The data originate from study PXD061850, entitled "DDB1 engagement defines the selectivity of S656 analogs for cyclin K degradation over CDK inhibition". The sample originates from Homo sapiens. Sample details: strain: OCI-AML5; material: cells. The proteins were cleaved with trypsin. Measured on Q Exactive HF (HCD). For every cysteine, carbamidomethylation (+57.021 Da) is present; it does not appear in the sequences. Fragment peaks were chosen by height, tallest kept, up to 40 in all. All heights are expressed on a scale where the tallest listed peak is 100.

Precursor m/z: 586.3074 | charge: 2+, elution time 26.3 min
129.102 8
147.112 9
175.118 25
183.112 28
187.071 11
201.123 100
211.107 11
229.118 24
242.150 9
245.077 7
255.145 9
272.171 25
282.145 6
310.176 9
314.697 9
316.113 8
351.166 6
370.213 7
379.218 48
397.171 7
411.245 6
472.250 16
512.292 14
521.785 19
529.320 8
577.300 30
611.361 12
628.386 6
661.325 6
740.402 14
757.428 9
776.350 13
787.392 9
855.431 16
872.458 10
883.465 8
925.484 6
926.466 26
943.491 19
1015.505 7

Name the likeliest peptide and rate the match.
  EVADEVTRPR 0.99

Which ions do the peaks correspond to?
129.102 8 none
147.112 9 none
175.118 25 y1
183.112 28 none
187.071 11 int(AD)
201.123 100 a2
211.107 11 b2-H2O
229.118 24 b2
242.150 9 none
245.077 7 int(DE)
255.145 9 y2-NH3
272.171 25 y2
282.145 6 b3-H2O
310.176 9 none
314.697 9 y5 2+
316.113 8 int(ADE)
351.166 6 none
370.213 7 y6-H2O 2+
379.218 48 y6 2+
397.171 7 b4-H2O
411.245 6 y3-NH3
472.250 16 y8 2+
512.292 14 y4-NH3
521.785 19 y9 2+
529.320 8 y4
577.300 30 parent-H2O 2+
611.361 12 y5-NH3
628.386 6 y5
661.325 6 none
740.402 14 y6-NH3
757.428 9 y6
776.350 13 none
787.392 9 none
855.431 16 y7-NH3
872.458 10 y7
883.465 8 none
925.484 6 y8-H2O
926.466 26 y8-NH3
943.491 19 y8
1015.505 7 none